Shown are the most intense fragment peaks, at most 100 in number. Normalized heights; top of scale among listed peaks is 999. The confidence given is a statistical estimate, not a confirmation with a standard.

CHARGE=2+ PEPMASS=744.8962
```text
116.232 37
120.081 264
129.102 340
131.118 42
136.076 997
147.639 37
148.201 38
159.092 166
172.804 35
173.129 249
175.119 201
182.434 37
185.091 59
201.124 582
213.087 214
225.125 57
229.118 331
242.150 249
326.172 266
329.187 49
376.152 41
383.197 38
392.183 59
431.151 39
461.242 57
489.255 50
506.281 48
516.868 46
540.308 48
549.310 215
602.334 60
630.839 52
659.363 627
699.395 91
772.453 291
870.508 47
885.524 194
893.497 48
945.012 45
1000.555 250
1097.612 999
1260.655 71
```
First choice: DIYPDLLGLQWR
Est. probability: 99%
Monoisotopic mass: 1487.7773 Da | Precursor mass error: +0.4 ppm | Bonds covered: 9 of 11 | Precursor neutral mass: 1487.778 Da | Stretches of unproven order: D1-I2, Q10-W11
Fragment assignments:
* 136.076 = imm(Y)
* 159.092 = imm(W)
* 175.119 = y1
* 185.091 = internal PD-CO
* 201.124 = a2
* 213.087 = internal PD
* 229.118 = b2
* 242.150 = internal LQ
* 326.172 = internal PDL
* 376.152 = internal YPD
* 392.183 = b3
* 489.255 = y3
* 540.308 = y9-H2O²⁺
* 549.310 = y9²⁺
* 602.334 = y4
* 630.839 = y10²⁺
* 659.363 = y5
* 772.453 = y6
* 885.524 = y7
* 1000.555 = y8
* 1097.612 = y9
* 1260.655 = y10

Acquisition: This one is from Homo sapiens. Recorded for this sample: run type: fraction series; strain: Hep3B; material: cells; health: hepatocellular carcinoma; method: Q Exactive, data-dependent LC-MS/MS; fraction: fraction 14. The data were collected using HCD fragmentation.